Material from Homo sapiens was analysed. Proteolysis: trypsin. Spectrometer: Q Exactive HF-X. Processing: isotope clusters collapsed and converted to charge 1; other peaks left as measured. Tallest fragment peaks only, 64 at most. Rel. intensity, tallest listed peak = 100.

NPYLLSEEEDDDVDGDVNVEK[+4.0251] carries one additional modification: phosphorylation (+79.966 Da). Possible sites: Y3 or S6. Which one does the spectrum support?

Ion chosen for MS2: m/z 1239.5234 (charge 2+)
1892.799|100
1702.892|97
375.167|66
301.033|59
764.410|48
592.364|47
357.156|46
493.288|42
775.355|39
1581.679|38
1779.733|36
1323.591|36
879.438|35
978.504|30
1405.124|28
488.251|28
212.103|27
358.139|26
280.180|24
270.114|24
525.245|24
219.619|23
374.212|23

When tested against b3+ at 375.167 and b4+ at 488.251, the placement at S6 holds and the placement at Y3 does not. site: S6 | peptide: NPYLLS[+79.9663]EEEDDDVDGDVNVEK[+4.0251].

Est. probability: 0.99
Fragment assignments:
- b2+, 212.103
- y2+, 280.180
- b3-H2O+, 357.156
- b3-NH3+, 358.139
- b3+, 375.167
- b4+, 488.251
- y4+, 493.288
- y5+, 592.364
- y7+, 764.410
- y8+, 879.438
- y9+, 978.504
- y12+, 1323.591
- y14+, 1581.679
- y16-H3PO4+, 1779.733
- y17-H3PO4+, 1892.799